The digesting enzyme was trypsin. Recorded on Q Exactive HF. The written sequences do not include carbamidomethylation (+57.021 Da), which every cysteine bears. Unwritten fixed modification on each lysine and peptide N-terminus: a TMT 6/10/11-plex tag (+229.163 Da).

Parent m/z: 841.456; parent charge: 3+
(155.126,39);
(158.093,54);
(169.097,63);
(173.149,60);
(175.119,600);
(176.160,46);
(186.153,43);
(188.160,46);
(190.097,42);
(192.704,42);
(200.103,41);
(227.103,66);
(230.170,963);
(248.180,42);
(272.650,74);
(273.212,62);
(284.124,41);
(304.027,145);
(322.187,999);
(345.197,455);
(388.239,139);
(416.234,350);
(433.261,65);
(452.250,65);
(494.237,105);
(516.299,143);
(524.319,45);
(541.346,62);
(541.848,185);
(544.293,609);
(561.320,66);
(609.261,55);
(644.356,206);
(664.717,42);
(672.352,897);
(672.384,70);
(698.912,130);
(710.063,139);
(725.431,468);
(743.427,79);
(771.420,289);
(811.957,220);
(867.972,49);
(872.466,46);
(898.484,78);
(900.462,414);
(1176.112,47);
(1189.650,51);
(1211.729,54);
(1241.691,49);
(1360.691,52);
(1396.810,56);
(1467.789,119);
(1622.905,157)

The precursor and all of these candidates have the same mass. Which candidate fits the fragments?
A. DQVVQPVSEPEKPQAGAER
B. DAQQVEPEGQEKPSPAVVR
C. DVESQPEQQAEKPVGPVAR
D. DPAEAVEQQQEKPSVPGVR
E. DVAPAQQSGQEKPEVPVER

Candidate B. Ion types: b and y; matched: 2 for A, 15 for B, 3 for C, 2 for D and 2 for E.

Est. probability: 99%
Peaks accounted for: 158.093 -> y1-NH3+ | 169.097 -> internal PA | 175.119 -> y1+ | 200.103 -> internal AQ | 227.103 -> internal EP | 230.170 -> cleaved tag | 284.124 -> internal PEG | 345.197 -> b1+ | 388.239 -> a2+ | 416.234 -> b2+ | 452.250 -> internal PSPAV | 516.299 -> a3+ | 524.319 -> y5-NH3+ | 541.346 -> y5+ | 541.848 -> y8++ | 544.293 -> b3+ | 644.356 -> a4+ | 672.352 -> b4+ | 672.384 -> internal GQEK | 698.912 -> y11++ | 725.431 -> y7+ | 743.427 -> a5+ | 771.420 -> b5+ | 811.957 -> y13++ | 867.972 -> y14-NH3++ | 872.466 -> a6+ | 898.484 -> internal PEGQEK | 900.462 -> b6+ | 1211.729 -> y9+ | 1396.810 -> y11+ | 1622.905 -> y13+